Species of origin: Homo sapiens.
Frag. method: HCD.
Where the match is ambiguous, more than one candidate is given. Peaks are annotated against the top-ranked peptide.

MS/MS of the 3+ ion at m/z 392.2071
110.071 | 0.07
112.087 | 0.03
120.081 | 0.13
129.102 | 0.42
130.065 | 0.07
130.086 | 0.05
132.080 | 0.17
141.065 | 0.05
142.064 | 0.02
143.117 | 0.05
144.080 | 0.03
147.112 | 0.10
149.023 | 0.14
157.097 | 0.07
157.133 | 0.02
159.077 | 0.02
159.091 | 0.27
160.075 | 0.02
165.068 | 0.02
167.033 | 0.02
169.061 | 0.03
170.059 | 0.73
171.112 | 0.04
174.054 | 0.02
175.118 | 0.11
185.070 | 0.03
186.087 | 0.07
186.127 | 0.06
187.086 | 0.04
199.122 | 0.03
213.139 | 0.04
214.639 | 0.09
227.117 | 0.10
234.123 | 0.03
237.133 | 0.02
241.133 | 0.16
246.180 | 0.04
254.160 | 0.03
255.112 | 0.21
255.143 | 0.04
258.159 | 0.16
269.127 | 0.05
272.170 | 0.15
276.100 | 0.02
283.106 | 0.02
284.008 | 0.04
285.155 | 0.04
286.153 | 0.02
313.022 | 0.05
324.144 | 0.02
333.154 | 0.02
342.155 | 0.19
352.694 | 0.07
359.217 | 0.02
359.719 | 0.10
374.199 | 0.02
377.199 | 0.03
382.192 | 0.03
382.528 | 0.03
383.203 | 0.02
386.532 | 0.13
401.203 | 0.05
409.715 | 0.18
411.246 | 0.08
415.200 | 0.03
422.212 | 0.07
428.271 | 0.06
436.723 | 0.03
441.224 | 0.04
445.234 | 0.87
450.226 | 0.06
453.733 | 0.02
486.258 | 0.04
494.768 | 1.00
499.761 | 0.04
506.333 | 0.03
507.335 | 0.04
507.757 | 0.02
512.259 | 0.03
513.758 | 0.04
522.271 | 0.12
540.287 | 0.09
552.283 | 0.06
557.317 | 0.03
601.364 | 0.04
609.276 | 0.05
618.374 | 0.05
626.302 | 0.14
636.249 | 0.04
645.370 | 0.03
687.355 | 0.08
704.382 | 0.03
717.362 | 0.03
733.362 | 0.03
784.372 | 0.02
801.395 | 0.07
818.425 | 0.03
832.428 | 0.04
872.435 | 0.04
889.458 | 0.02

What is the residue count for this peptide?
9 residues long.

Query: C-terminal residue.
Arginine [R].

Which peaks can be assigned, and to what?
112.087 is imm R-17, 120.081 is imm F, 143.117 is internal-VA-28, 159.091 is imm W, 171.112 is internal-VA, 175.118 is y1, 186.087 is internal-AN, 214.639 is y3(2+), 254.160 is y2-18, 255.143 is y2-17, 258.159 is a2, 272.170 is y2, 285.155 is internal-VAN, 286.153 is b2, 333.154 is internal-ANF, 352.694 is y5(2+), 383.203 is internal-ERP, 386.532 is p-17(3+), 401.203 is y6-17(2+), 409.715 is y6(2+), 411.246 is y3-17, 428.271 is y3, 436.723 is y7-17(2+), 445.234 is y7(2+), 486.258 is y8-17(2+), 494.768 is y8(2+), 540.287 is y4-17, 557.317 is y4, 687.355 is y5-17, 704.382 is y5, 801.395 is y6-17, 818.425 is y6, 872.435 is y7-17, 889.458 is y7

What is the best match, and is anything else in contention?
{"WVANFERPR": "very high, 99%"}

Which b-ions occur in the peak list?
b2.

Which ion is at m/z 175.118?
Identity of m/z 175.118: y1 - the last residue (R), charge 1+.